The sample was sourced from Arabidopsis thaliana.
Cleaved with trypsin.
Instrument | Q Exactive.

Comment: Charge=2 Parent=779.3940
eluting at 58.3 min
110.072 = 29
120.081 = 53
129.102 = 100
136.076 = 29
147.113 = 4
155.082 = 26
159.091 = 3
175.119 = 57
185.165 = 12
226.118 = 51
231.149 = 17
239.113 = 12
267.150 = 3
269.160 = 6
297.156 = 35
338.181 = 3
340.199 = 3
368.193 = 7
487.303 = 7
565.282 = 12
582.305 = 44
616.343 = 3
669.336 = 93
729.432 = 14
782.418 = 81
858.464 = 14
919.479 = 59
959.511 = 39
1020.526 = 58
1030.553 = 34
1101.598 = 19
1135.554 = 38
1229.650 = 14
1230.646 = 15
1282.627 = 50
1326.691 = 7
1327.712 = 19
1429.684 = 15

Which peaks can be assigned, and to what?
110.072,imm H
120.081,imm F
136.076,imm Y
175.119,y1
239.113,int(TH)
338.181,y2
565.282,y4-NH3
582.305,y4
669.336,y5
782.418,y6
919.479,y7
1020.526,y8
1135.554,y9
1282.627,y10
1429.684,y11

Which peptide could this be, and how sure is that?
KFFDTHLSPFYR (99%)